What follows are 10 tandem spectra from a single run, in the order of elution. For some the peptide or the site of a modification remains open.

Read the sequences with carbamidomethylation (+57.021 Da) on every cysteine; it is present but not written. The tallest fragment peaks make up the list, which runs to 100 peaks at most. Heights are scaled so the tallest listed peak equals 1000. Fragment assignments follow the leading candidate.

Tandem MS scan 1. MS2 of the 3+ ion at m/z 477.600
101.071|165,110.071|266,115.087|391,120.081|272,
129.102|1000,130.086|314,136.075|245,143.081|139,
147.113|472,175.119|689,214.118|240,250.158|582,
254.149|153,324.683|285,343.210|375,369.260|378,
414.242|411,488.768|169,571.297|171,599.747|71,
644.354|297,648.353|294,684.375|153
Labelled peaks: y1 175.12, y3 343.21, y4 414.24, y6 648.35, y6^2 324.68, y9^2 488.77, b3 214.12, immonium H 110.07
Call: GGVAGIKAEPHAPAR
Conf.: 0.90
Lower-ranked matches: none found
Mods: none
Theoretical neutral mass: 1429.7790 Da
Cleavages seen: 6 of 14
Protein match: 2,4-dienoyl-CoA reductase (fadH, Q88LC7)
Position in protein: 562-576
Order taken from the database: G1-V3, A4-I6, K7-E9, P10-H11, P13-A14

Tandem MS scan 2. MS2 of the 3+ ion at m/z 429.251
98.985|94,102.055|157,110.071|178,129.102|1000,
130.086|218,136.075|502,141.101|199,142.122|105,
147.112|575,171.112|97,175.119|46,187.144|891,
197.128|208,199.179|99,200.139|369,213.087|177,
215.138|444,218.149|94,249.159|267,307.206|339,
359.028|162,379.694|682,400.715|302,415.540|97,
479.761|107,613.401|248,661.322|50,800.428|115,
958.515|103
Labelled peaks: y1 147.11, y6 613.40, y6^2 307.21, y9 958.52, y9^2 479.76, b2 215.14, y1-H2O 129.10, y1-NH3 130.09, b2-H2O 197.13, a2 187.14, immonium E 102.06
Call: ITLTEDPKAAVK
Conf.: 0.45
Lower-ranked matches: LTLTEDPKAAVK 0.45

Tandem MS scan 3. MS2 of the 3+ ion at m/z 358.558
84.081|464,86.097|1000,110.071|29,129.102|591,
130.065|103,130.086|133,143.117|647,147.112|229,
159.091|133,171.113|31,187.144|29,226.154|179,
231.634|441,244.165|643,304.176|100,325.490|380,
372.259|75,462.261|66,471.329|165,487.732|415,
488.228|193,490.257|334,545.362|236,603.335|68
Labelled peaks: y1 147.11, y2 244.17, y3 372.26, y4 471.33, b2 304.18, b3 490.26, b4 603.34, y1-H2O 129.10, y1-NH3 130.09, y2-H2O 226.15, a3 462.26, immonium K-NH3 84.08, immonium L/I 86.10, immonium W 159.09
Call: RFWLVKPK
Conf.: 0.99
Lower-ranked matches: none found
Mods: none
Theoretical neutral mass: 1072.6546 Da
Cleavages seen: 6 of 7
Protein match: Glutamate synthase [NADPH] large chain (gltB, Q88CV4)
Position in protein: 1458-1465
Order taken from the database: R1-F2

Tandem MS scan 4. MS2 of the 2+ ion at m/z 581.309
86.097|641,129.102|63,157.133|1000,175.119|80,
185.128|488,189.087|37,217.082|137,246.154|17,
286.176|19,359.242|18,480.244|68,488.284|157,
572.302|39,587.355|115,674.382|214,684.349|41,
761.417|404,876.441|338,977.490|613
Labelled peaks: y1 175.12, y2 246.15, y3 359.24, y4 488.28, y5 587.36, y6 674.38, y7 761.42, y8 876.44, y9 977.49, b2 185.13, b3 286.18, y9-H2O^2 480.24, a2 157.13, parent-H2O^2 572.30, int TD-CO 189.09, int TD 217.08, immonium L/I 86.10
Call: ALTDSSVELAR
Conf.: 0.99
Lower-ranked matches: none found
Mods: none
Theoretical neutral mass: 1160.6037 Da
Cleavages seen: 9 of 10
Protein match: Methyl-accepting chemotaxis protein McpS (mcpS, Q88E10)
Position in protein: 548-558
Order taken from the database: A1-L2

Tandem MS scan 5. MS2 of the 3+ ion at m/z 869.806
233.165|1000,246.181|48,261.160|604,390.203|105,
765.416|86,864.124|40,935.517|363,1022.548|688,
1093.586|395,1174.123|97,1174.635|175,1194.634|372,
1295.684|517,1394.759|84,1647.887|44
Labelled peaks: y2 246.18, y6 765.42, y8 935.52, y9 1022.55, y10 1093.59, y11 1194.63, y12 1295.68, y13 1394.76, y16 1647.89, y22^2 1174.12, b2 261.16, b3 390.20, a2 233.17, parent-NH3^3 864.12, y22^2 13C 1174.64
Call: FLEENAKKPGVVTTASGLQYEVVK
Conf.: 0.90
Lower-ranked matches: none found
Mods: none
Theoretical neutral mass: 2606.3956 Da
Cleavages seen: 11 of 23
Protein match: Peptidyl-prolyl cis-trans isomerase (fklB-II, Q88M60)
Position in protein: 110-133
Order taken from the database: F1-L2, E4-K8, P9-V11, G17-L18, Q19-V22, V23-K24

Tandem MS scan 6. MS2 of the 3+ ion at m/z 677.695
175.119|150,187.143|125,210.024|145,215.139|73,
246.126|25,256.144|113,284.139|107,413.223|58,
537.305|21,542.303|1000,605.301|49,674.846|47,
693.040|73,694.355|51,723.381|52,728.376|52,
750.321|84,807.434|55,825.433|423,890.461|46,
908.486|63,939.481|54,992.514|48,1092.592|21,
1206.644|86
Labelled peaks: y1 175.12, y5 542.30, y6 728.38, y7 825.43, y7^2 413.22, y8 939.48, b2 215.14, b9 908.49, b11 1092.59, b12 1206.64, b9-H2O 890.46, a2 187.14, int PW-CO 256.14, int PW 284.14
Call: LTPSTHSALLANPWPGNVR
Conf.: 0.90
Lower-ranked matches: none found
Mods: none
Theoretical neutral mass: 2030.0698 Da
Cleavages seen: 7 of 18
Protein match: HTH-type transcriptional regulatory protein TyrR (PP_0997, Q88P56)
Position in protein: 394-412
Order taken from the database: L1-T2, P3-L9, L10-A11, P15-V18

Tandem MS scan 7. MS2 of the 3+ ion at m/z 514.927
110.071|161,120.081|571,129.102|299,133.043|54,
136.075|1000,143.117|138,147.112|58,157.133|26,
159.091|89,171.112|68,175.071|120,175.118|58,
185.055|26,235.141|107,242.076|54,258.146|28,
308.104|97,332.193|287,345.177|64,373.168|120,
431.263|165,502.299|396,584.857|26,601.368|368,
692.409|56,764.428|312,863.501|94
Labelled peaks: y1 147.11, y3 332.19, y4 431.26, y5 502.30, y6 601.37, y7 764.43, y8 863.50, b4 373.17, y1-H2O 129.10, y2-NH3 258.15, b2-H2O 185.06, b3-H2O 242.08, a2 175.07, a4 345.18, int GI-CO 143.12, int GI 171.11, int FC 308.10, immonium F 120.08, immonium C(cam) 133.04, immonium Y 136.08
Call: DSGIFCVYVAVGQK
Conf.: 0.99
Lower-ranked matches: none found
Mods: only the fixed ones
Theoretical neutral mass: 1541.7548 Da
Cleavages seen: 8 of 13
Protein match: ATP synthase subunit alpha (atpA, Q88BX2)
Position in protein: 189-202
Order taken from the database: D1-I4, F5-C6, G12-Q13

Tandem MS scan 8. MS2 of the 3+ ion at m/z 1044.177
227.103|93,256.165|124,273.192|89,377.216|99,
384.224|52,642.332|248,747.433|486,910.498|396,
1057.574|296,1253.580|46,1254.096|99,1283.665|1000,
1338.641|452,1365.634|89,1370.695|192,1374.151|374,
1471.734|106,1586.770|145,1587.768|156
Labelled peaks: y3 377.22, y7 747.43, y8 910.50, y9 1057.57, y11 1283.67, y11^2 642.33, y12 1370.70, y13 1471.73, y14 1586.77, y21^2 1253.58, y23^2 1338.64, y24^2 1374.15, b3 256.17, b4 384.22, y24-NH3^2 1365.63, int PE 227.10, y14 13C 1587.77
Call: ALAQAGLDYYNHNLDTSPEFYGSIITTR
Conf.: 0.90
Lower-ranked matches: none found
Mods: none
Theoretical neutral mass: 3129.5043 Da
Cleavages seen: 12 of 27
Protein match: Biotin synthase (bioB, Q88QX2)
Position in protein: 147-174
Order taken from the database: A1-A3, G6-L7, D8-L14, P18-E19, G22-I25, T26-R28

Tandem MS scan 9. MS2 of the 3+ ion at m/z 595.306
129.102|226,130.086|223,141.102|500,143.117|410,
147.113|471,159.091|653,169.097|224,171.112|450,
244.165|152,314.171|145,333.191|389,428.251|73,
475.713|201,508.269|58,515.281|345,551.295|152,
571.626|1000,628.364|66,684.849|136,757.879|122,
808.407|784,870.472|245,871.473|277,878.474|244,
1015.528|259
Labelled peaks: y1 147.11, y2 333.19, y4 551.30, y7 878.47, y8 1015.53, y8^2 508.27, y12^2 757.88, y13^2 808.41, y14^3 571.63, b2 169.10, y1-H2O 129.10, y1-NH3 130.09, y11-NH3^2 684.85, a2 141.10, immonium W 159.09
Call: APTEQEIHDLVFAWK
Conf.: 0.99
Lower-ranked matches: none found
Mods: none
Theoretical neutral mass: 1782.8941 Da
Cleavages seen: 8 of 14
Protein match: Bifunctional purine biosynthesis protein PurH (purH, Q88DK3)
Position in protein: 414-428
Order taken from the database: E4-I7, D9-V11, F12-A13

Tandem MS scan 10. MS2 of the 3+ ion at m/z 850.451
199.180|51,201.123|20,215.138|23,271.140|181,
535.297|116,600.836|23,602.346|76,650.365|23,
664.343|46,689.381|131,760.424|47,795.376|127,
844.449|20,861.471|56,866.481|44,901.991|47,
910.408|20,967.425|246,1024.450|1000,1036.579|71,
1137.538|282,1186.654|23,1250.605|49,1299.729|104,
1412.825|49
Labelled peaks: y5 535.30, y6 664.34, y7 795.38, y8 910.41, y9 967.43, y10 1024.45, y11 1137.54, y12 1250.61, b12 1299.73, b12^2 650.37, b13 1412.83, parent-H2O^3 844.45, int LT 215.14
Call: IKDVPYGQLTLALIGGDMEAAFAR
Conf.: 0.90
Lower-ranked matches: none found
Mods: none
Theoretical neutral mass: 2548.3359 Da
Cleavages seen: 8 of 23
Protein match: Methionine import ATP-binding protein MetN 1 (metN1, Q88RL5)
Position in protein: 300-323
Order taken from the database: I1-A12, A20-R24

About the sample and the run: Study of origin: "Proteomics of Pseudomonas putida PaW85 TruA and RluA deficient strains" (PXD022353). The sample derives from Pseudomonas putida KT2440. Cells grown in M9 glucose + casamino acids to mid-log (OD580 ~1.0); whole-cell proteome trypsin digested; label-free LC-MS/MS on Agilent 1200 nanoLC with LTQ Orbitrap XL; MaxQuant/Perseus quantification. Sample conditions: strain: PaW85 (KT2440 isogenic); material: whole cells; genotype: truA deletion; medium: M9 glucose + casamino acids; time: mid-log phase. The proteins were cleaved with trypsin. Recorded on LTQ Orbitrap XL.